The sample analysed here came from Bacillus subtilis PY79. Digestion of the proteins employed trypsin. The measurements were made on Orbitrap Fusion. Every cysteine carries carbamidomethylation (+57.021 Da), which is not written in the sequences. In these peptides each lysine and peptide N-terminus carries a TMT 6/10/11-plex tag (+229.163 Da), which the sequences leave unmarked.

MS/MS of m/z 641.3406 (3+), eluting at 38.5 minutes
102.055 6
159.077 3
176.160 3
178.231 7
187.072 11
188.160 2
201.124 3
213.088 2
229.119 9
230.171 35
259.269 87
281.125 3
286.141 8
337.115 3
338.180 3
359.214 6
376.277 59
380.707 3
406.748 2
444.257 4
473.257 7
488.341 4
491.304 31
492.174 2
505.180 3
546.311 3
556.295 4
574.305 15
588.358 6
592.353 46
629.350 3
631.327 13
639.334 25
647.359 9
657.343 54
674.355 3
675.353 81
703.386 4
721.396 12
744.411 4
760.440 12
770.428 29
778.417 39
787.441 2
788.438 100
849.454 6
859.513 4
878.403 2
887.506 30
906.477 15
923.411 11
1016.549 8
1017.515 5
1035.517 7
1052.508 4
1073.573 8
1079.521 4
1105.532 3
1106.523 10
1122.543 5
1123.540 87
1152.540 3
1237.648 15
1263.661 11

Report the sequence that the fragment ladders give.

Precursor m/z 641.3406 at 3+ works out to 1921.000 Da neutral mass.

Take water plus a proton (19.018) as the start and read the y series from the C-terminus:
y1 376.277: +357.259 = K(+229.16)
y2 491.304: +115.027 = D
y3 592.353: +101.049 = T
y4 721.396: +129.043 = E
y5 778.417: +57.021 = G
y6 849.454: +71.037 = A
y7 906.477: +57.023 = G
y8 1035.517: +129.040 = E
Between the last y ion and the whole peptide (MH+): 886.49 = unidentified residues

From the N-terminus, the b series, with one proton (1.007) as its origin:
b1 359.214: +358.207 = E with the terminal +229.16
b2 473.257: +114.043 = N
b3 574.305: +101.048 = T
b4 675.353: +101.048 = T
b5 788.438: +113.085 = L/I
b6 887.506: +99.068 = V
b7 1016.549: +129.043 = E
b8 1073.573: +57.024 = G

Matched to ENTTIVEGAGETDK, 1921.005 Da calc. These steps cannot tell L from I.

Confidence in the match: confident, 99%
Peak assignments:
y1: 376.277
y2: 491.304
y3: 592.353
y4: 721.396
y5: 778.417
y6: 849.454
y7: 906.477
y8: 1035.517
b1: 359.214
b2: 473.257
b3: 574.305
b4: 675.353
b5: 788.438
b6: 887.506
b7: 1016.549
b8: 1073.573
y4-H2O: 703.386
y5-H2O(2+): 380.707
y8-H2O: 1017.515
b3-H2O: 556.295
b4-H2O: 657.343
b5-H2O: 770.428
a3: 546.311
a4: 647.359
a5: 760.440
a6: 859.513
int EG-CO: 159.077
int EG: 187.072
int VE-CO: 201.124
int VE: 229.119
int VEG: 286.141
immonium E: 102.055
cleaved tag: 230.171